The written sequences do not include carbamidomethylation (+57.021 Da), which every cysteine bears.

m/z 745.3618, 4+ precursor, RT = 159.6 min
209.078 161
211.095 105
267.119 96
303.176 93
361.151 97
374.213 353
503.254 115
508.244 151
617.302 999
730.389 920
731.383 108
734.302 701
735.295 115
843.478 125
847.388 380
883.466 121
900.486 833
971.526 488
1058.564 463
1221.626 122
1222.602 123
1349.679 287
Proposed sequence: M[+15.9949]DGSVLDIVSAFQSYGAYSAGLINEAQR
Est. probability: 0.90
Modifications: oxidation on M1
Theoretical neutral mass: 2977.4128 Da
Matched intensity: 86%
Protein match: dihydroxy-acid dehydratase (CHLRE_03g206600v5, A8IX80)
Protein's organism: Chlamydomonas reinhardtii
What each peak is: 617.302 (y5), 730.389 (y6), 900.486 (y8), 734.302 (b7), 971.526 (y9), 1058.564 (y10), 847.388 (b8), 374.213 (y3), 1349.679 (y13), 843.478 (y7), 1221.626 (y11), 883.466 (y8-NH3), 503.254 (y4), 303.176 (y2)

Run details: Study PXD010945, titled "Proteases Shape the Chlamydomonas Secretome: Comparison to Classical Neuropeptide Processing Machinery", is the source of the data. Organism(s): Chlamydomonas reinhardtii. Conditions of this sample: material: soluble secretome of mating gametes; extract: SDS-PAGE gel slice, tryptic digest. Protein digestion was performed with trypsin. The measurements were made on Orbitrap Fusion.